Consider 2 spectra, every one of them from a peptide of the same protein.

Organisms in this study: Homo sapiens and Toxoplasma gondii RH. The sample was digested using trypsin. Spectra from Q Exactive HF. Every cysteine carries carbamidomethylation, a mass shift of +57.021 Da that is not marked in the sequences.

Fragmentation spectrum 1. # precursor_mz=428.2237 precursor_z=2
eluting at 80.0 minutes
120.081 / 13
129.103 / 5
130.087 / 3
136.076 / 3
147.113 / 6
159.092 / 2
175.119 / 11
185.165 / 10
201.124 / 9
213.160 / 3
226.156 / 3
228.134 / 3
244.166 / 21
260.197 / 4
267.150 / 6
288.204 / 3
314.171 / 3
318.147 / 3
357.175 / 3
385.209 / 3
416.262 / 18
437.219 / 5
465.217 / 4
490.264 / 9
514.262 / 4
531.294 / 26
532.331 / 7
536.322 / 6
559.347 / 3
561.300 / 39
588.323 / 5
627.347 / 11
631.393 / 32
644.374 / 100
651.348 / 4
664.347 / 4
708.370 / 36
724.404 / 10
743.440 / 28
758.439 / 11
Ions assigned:
- 120.081: immonium F
- 175.119: y1
- 267.150: a2
- 490.264: y4
- 561.300: y5
- 708.370: y6
Putative peptide: FFALSDR (prob. 0.98)

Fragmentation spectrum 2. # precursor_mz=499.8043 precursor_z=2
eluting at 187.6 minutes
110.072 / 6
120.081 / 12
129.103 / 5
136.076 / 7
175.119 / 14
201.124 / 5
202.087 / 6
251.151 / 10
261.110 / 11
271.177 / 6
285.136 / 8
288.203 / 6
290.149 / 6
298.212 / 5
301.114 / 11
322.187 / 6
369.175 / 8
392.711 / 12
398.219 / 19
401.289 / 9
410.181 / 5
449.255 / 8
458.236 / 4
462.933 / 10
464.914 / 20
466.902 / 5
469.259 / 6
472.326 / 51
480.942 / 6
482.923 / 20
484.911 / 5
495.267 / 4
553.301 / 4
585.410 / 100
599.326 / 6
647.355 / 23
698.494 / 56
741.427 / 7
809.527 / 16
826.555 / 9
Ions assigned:
- 175.119: y1
- 271.177: y2-NH3
- 288.203: y2
- 298.212: int LLA
- 301.114: b3
- 401.289: y3
- 472.326: y4
- 585.410: y5
- 698.494: y6
- 809.527: y7-NH3
- 826.555: y7
Putative peptide: GDQLLALLR (prob. 0.99)

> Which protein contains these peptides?
Uncharacterized protein (BN1205_015275, V5BMY4, Toxoplasma gondii).

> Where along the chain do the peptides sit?
FFALSDR (245-251), GDQLLALLR (457-465).

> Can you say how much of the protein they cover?
16 of its 801 residues (2%).